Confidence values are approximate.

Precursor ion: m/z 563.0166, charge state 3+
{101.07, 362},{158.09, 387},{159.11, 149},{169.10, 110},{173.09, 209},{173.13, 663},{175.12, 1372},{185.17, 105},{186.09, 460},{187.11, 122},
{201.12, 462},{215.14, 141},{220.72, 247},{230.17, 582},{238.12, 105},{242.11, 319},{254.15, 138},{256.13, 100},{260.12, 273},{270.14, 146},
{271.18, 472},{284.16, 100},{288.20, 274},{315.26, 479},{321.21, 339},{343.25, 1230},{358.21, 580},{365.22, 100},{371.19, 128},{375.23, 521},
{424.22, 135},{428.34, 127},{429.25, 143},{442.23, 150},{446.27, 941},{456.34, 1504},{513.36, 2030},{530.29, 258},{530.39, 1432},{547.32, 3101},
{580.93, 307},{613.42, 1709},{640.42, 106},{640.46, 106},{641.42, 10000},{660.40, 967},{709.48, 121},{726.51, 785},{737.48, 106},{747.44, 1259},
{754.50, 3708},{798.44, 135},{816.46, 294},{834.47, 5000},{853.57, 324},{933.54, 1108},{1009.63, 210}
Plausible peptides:
1. [+229.1629]-LIGQIVSSITASLR 99%
PTMs: a TMT 6/10/11-plex tag on the N-terminus
Calculated mass: 1686.0243 Da
Precursor mass error: +2.2 ppm
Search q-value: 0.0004
Fragment ions:
175.12 → y1
288.20 → y2
375.23 → y3
446.27 → y4
547.32 → y5
660.40 → y6
747.44 → y7
834.47 → y8
933.54 → y9
343.25 → b1
456.34 → b2
513.36 → b3
641.42 → b4
754.50 → b5
853.57 → b6
158.09 → y1-NH3
271.18 → y2-NH3
358.21 → y3-NH3
429.25 → y4-NH3
530.29 → y5-NH3
365.22 → y7-H2O++
816.46 → y8-H2O
737.48 → b5-NH3
1009.63 → b8-H2O
315.26 → a1
428.34 → a2
613.42 → a4
726.51 → a5
159.11 → internal-VS-CO
169.10 → internal-VS-H2O
173.09 → internal-TA
173.13 → internal-SI-CO
186.09 → internal-GQ
187.11 → internal-VS
201.12 → internal-SI
215.14 → internal-IT
242.11 → internal-TAS-H2O
260.12 → internal-TAS
101.07 → imm(Q)
230.17 → whole tag

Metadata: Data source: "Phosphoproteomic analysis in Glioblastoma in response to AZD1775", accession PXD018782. The sample comes from Homo sapiens. The protein sample was treated with trypsin for digestion. The fragments were produced by HCD.